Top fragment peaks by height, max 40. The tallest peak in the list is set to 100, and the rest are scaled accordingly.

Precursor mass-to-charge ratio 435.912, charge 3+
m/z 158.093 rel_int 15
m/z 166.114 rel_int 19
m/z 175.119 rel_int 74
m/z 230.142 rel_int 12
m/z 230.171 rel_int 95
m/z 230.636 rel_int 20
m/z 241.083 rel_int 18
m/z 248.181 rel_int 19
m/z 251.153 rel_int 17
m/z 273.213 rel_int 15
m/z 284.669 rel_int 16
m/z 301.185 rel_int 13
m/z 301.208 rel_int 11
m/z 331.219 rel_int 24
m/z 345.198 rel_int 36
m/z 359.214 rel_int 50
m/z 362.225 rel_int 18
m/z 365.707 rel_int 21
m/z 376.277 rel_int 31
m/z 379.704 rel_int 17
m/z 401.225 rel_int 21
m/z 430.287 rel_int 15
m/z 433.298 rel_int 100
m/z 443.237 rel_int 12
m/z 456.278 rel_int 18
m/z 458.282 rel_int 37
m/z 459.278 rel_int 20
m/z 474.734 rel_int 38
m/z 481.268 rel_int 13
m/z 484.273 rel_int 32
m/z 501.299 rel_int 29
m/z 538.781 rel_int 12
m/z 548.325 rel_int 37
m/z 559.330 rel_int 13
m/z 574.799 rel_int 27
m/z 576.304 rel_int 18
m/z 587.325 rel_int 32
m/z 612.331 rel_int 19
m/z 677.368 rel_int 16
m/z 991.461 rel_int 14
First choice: (+229.16)-DRQEDGK(+229.16)
Confidence in the match: firm
Modifications: a TMT 6/10/11-plex tag on the N-terminus and a TMT 6/10/11-plex tag on K7; Chemical formula: C48[13C]8H94N14[15N]2O19; Intensity explained: 42%; Bond coverage: 6 of 6; From protein: Huntingtin-associated protein 1 (Hap1, O35668); Residues: 391-397; Organism: Mus musculus; Neutral mass: 1304.714 Da
What each peak is: 376.277: y1; 433.298: y2; 548.325: y3; 677.368: y4; 481.268: y6++; 345.198: b1; 501.299: b2; 251.153: b2++; 379.704: b4++; 484.273: b2-NH3; 612.331: b3-NH3; 230.171: intact tag

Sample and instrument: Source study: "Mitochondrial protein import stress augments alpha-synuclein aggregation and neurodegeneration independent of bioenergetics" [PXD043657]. This sample is of Mus musculus origin. The sample: material: spinal cord, Triton X-100 insoluble fraction; extract: 0.5% Triton X-100 insoluble fraction. Proteins were proteolysed with trypsin. MS instrument: Orbitrap Fusion Lumos.